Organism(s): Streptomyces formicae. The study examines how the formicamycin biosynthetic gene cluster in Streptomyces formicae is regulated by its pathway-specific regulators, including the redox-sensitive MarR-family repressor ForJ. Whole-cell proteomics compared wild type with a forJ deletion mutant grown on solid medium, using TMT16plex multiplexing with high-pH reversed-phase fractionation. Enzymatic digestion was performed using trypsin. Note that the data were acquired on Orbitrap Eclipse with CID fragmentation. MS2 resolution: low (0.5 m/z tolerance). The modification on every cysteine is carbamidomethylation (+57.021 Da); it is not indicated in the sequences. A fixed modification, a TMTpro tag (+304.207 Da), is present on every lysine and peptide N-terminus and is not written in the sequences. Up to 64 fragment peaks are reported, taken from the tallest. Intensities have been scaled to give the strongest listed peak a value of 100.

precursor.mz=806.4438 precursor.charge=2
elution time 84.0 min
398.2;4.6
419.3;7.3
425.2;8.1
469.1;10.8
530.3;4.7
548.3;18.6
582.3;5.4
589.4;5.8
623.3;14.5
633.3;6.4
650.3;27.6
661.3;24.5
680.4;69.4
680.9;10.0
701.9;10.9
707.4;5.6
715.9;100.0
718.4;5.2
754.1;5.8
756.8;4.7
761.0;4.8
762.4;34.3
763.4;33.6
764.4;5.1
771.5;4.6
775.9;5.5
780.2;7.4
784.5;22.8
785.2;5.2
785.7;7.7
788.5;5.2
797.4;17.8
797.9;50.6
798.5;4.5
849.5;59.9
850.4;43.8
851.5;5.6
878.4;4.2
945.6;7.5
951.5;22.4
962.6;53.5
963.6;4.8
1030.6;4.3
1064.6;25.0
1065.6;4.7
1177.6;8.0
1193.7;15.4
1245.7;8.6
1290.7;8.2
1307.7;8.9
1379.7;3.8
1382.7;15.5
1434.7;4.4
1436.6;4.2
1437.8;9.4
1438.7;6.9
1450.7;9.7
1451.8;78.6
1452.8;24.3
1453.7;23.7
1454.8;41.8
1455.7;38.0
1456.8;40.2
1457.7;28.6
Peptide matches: {"NEITPGNFIFR": "99%"}
Monoisotopic mass: 1610.8741 Da; Precursor error: -0.7 ppm; Protein's organism: Streptomyces formicae; Residues the ladder does not order: P5-N7
Peak identities:
- 419.3: b_1
- 530.3: b_2-H2O
- 548.3: b_2
- 582.3: y_4
- 633.3: a_3
- 661.3: b_3
- 762.4: b_4
- 797.9: p-H2O++
- 850.4: y_7
- 851.5: y_7 13C
- 951.5: y_8
- 1030.6: b_7
- 1064.6: y_9
- 1065.6: y_9 13C
- 1177.6: b_8
- 1193.7: y_10
- 1290.7: b_9
- 1437.8: b_10
- 1438.7: b_10 13C